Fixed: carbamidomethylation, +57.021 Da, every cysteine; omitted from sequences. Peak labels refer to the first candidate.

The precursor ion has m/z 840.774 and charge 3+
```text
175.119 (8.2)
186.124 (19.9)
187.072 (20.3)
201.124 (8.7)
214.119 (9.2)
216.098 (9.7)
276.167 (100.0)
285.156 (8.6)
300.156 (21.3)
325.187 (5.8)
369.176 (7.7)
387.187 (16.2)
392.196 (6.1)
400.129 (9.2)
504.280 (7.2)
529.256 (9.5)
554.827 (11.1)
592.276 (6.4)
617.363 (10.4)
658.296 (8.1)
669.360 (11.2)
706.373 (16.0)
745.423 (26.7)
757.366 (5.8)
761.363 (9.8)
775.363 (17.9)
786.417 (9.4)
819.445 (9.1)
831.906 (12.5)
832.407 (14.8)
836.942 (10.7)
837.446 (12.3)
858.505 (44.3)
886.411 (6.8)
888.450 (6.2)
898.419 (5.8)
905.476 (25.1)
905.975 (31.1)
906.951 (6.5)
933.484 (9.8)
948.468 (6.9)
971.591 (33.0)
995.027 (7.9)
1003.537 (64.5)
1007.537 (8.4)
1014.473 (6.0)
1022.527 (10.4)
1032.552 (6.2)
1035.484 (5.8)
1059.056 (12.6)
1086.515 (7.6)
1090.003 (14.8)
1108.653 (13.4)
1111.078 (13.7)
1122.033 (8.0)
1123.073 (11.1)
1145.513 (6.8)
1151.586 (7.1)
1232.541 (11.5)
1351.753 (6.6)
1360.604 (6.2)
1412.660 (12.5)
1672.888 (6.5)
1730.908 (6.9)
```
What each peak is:
ion	m/z
y2	276.167
y17^2	1003.537
y7	858.505
y8	971.591
y15^2 iso1	905.975
y6	745.423
y15^2	905.476
b3	300.156
b2	187.072
b14^2	775.363
b4	387.187
b15^2 iso1	832.407
y19^2	1111.078
y9	1108.653
y18-17^2	1059.056
b13	1412.660
b15^2	831.906
y14^2 iso1	837.446
b20^2	1123.073
y9^2	554.827
y14^2	836.942
y5	617.363
int. SQ	216.098
int. IS	201.124
y1	175.119
y17-17^2	995.027
b4-18	369.176
y4	504.280
y11	1351.753
y14	1672.888
b16^2	888.450
int. QPV	325.187
Interpretation: GEISQPVHSSFGWHLIQLLDTR, 0.99
Elemental formula: C114H174N32O33
Monoisotopic mass: 2519.2921 Da
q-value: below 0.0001
Taxon: Photorhabdus laumondii

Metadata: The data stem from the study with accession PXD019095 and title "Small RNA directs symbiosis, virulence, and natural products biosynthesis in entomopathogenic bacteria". The biological source of the sample is Photorhabdus laumondii. Digest: trypsin. Acquisition instrument: Q Exactive.